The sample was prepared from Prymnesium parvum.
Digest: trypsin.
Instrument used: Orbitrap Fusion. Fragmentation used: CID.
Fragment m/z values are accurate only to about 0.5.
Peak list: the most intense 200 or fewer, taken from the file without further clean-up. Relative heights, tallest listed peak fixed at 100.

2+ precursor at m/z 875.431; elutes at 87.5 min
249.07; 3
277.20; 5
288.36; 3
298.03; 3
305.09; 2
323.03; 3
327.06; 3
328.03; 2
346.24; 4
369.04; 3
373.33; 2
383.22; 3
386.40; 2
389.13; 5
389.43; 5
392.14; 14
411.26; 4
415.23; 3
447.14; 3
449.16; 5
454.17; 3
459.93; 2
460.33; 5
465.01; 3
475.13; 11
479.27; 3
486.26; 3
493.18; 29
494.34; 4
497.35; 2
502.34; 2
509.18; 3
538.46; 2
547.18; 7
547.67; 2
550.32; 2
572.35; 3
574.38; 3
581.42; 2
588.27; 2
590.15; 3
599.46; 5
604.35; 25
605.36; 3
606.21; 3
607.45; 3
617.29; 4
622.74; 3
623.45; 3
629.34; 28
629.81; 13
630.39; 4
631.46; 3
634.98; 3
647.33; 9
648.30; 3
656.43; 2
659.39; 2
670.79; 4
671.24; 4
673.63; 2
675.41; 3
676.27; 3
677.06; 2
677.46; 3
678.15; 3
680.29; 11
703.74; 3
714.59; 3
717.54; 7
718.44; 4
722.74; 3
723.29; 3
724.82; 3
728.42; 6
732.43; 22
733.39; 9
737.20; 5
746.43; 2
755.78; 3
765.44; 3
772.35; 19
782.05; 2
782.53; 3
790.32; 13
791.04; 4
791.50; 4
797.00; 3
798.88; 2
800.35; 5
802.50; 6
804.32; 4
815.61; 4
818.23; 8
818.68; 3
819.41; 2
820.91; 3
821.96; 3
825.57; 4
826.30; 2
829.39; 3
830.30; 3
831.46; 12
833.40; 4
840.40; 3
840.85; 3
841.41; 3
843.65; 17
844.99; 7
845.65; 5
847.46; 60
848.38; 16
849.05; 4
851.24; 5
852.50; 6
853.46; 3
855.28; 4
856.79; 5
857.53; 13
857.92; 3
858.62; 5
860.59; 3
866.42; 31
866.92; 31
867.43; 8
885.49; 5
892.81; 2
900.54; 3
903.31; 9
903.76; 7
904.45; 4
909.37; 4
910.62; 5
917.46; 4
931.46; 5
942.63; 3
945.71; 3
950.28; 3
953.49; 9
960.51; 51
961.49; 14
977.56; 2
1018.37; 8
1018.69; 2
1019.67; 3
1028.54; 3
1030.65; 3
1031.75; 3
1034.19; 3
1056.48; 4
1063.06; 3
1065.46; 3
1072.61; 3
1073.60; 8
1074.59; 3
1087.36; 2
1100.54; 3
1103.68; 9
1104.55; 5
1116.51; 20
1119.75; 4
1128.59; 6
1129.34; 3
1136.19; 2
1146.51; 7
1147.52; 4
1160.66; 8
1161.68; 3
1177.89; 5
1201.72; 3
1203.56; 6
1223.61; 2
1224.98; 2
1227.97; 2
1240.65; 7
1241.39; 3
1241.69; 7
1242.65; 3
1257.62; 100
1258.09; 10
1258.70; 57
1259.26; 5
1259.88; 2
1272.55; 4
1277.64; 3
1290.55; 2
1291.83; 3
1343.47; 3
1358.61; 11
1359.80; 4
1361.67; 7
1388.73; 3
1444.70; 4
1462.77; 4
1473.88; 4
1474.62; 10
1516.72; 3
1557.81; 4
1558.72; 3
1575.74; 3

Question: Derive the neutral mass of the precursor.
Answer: With 1.00728 as the proton mass, (m/z − 1.00728) × 2 = 1748.847 Da.

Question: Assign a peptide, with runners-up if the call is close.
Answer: FEDTPSLLDQGSATLR
Match probability: 0.99

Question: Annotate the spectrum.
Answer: 1257.62 -> y_12, 847.46 -> y_8, 960.51 -> y_9, 866.92 -> p-18(2+), 493.18 -> b_4, 629.34 -> y_12(2+), 604.35 -> y_6, 732.43 -> y_7, 772.35 -> b_7-18, 848.38 -> y_8 iso1, 961.49 -> y_9 iso1, 392.14 -> b_3, 790.32 -> b_7, 680.29 -> y_13(2+), 475.13 -> b_4-18, 1358.61 -> y_13, 733.39 -> y_7 iso1, 903.31 -> b_8, 1073.60 -> y_10, 1160.66 -> y_11, 1361.67 -> b_13, 1146.51 -> b_10, 1203.56 -> b_11, 460.33 -> y_4, 277.20 -> b_2, 1272.55 -> b_12-18, 494.34 -> b_4 iso1, 1444.70 -> b_14-18, 1147.52 -> b_10 iso1, 1359.80 -> y_13 iso1, 605.36 -> y_6 iso1, 1575.74 -> b_15, 1161.68 -> y_11 iso1, 590.15 -> b_5, 1074.59 -> y_10 iso1, 829.39 -> y_8-18, 1290.55 -> b_12

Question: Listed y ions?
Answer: y4, y6, y7, y8, y9, y10, y11, y12 and y13.

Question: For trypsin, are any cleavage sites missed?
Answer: None were missed.